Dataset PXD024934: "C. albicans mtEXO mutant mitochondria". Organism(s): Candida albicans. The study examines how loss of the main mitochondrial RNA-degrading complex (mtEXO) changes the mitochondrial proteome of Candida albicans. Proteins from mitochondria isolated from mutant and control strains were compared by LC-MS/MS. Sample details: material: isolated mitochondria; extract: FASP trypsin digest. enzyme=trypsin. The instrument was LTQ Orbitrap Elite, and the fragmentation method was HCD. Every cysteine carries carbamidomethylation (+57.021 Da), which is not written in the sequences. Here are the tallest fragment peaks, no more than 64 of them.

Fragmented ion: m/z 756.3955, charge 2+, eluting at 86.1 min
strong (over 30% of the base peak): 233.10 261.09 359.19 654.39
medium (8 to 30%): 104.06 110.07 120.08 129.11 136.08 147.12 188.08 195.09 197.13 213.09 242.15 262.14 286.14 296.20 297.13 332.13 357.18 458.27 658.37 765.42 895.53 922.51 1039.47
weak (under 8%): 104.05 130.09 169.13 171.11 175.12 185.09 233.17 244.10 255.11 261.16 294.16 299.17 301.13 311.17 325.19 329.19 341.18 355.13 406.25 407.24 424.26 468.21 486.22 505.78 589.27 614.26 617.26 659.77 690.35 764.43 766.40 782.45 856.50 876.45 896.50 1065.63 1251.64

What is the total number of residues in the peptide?
A total of 14 residues.

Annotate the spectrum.
147.12	y1
169.13	int. PV-CO
171.11	int. GL
185.09	int. PD-CO
197.13	int. PV
213.09	int. PD
233.10	a2
242.15	int. IQ
244.10	int. ADG
261.09	b2
262.14	y2
286.14	int. DGL
296.20	int. PVV
325.19	int. QPV
332.13	b3
341.18	y3-H2O
357.18	int. ADGL
359.19	y3
424.26	int. QPVV
589.27	a6
617.26	b6
654.39	y6
764.43	y7-H2O
765.42	y7-NH3
782.45	y7
895.53	y8
1065.63	y10

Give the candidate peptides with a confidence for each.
{"MEADGLIQPVVPDK": 0.99}

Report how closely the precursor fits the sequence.
The mass error is +4.2 ppm, as the calculated m/z is 756.3923.